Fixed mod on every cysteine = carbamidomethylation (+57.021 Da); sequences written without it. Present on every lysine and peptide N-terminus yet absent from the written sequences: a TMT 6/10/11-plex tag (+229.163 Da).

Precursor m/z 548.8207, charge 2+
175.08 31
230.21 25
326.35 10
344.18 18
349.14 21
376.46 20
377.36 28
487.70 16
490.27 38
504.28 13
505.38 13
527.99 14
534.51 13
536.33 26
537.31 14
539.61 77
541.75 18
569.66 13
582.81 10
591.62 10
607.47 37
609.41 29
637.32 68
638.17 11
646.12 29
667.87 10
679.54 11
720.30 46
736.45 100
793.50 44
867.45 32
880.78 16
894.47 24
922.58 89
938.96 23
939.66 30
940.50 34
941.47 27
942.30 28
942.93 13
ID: FLFVGER (0.99)
PTMs: only the fixed ones
Chemical formula: C50[13C]4H82N11[15N]O12
Calculated mass: 1095.6280 Da
Precursor error: -1.0 ppm
Bonds covered: 6 of 6
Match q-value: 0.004
Protein: Kinetochore-associated protein 1 (Kntc1, Q8C3Y4)
Neutral mass: 1095.627 Da
Residues the ladder does not order: none
Peak labels:
- y1, 175.08
- y3-NH3, 344.18
- a1, 349.14
- b1, 377.36
- b2, 490.27
- prec-H2O++, 539.61
- y5, 607.47
- a3, 609.41
- b3, 637.32
- b3 13C, 638.17
- y6, 720.30
- b4, 736.45
- b5, 793.50
- b6, 922.58

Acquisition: The study covers Homo sapiens and Mus musculus. Digestion enzyme: trypsin. The data were collected using CID fragmentation. Fragment tolerance: 0.5 m/z.